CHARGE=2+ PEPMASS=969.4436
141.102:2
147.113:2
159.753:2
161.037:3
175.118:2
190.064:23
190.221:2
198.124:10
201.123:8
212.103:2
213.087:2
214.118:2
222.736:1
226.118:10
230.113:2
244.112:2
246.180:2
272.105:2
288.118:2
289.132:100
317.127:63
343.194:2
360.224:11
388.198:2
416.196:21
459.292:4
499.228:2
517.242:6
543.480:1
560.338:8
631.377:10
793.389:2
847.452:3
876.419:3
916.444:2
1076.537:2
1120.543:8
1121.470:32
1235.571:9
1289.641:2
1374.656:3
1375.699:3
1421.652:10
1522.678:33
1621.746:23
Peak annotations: 147.113 [y1] | 246.180 [y2] | 360.224 [y3] | 459.292 [y4] | 560.338 [y5] | 631.377 [y6] | 847.452 [y8] | 1120.543 [y11] | 1235.571 [y12] | 1421.652 [y14] | 1522.678 [y15] | 1621.746 [y16] | 317.127 [b2] | 416.196 [b3] | 517.242 [b4] | 343.194 [y3-NH3] | 499.228 [b4-H2O] | 190.064 [a1] | 289.132 [a2] | 388.198 [a3] | 201.123 [int VT] | 214.118 [int VN] | 288.118 [int TGE]
Peptide: [Carbamidomethyl]-C[Carbamidomethyl]VVTGEDGSESEATVNVK (0.70); alternatively other (0.30)
Observed mass: 1936.873 Da

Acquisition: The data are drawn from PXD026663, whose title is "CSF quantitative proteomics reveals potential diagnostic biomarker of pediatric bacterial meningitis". The sample is from Homo sapiens. Experimental condition: material: cerebrospinal fluid. Proteins were proteolysed with trypsin. Instrument = Q Exactive. The software merged each recognised isotope cluster into one peak at charge 1.